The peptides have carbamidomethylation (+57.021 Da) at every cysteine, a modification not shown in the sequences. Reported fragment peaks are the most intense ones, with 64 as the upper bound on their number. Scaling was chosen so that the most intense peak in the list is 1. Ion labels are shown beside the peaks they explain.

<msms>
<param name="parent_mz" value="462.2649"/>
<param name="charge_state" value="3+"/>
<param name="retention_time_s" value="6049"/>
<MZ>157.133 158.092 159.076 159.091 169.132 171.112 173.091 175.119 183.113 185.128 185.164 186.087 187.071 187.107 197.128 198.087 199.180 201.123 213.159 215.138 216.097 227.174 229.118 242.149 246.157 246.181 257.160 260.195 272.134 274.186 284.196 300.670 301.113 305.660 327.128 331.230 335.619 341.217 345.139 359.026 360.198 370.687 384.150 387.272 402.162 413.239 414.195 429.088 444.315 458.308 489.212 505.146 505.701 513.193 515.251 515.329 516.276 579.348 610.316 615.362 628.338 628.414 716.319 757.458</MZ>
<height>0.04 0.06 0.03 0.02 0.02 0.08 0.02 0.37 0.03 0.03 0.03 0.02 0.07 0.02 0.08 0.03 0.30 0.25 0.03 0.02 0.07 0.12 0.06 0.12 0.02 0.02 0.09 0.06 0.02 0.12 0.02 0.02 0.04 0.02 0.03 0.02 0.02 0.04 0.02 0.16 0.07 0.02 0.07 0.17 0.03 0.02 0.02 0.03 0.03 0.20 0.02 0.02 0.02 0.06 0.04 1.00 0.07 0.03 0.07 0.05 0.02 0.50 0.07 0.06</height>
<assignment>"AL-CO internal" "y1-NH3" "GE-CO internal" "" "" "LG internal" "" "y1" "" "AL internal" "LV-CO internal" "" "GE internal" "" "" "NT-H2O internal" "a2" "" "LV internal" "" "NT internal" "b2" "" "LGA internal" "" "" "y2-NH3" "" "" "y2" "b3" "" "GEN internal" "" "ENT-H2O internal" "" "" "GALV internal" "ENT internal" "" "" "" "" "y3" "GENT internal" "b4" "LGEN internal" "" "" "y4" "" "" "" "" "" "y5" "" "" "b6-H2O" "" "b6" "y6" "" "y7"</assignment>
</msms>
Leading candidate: LLGENTELGALVR
Confidence: 99%
Molecular formula: C60H105N17O20; Calculated monoisotopic mass: 1383.7722 Da; Precursor mass error: +0.5 ppm; Matched intensity: 72%; Bond coverage: 10 of 12; From protein: Cytochrome c domain-containing protein (SPOA0039, Q5LLJ8); Residues: 298-310; Species: Ruegeria pomeroyi; Residues whose order the peaks leave open: N5-T6

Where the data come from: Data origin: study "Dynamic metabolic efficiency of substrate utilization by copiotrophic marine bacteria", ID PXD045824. The study covers Alteromonas macleodii and Ruegeria pomeroyi DSS-3. Recorded for this sample: strain: DSS-3; material: cells; medium: acetate. The digesting enzyme was trypsin. Instrument = Orbitrap Fusion.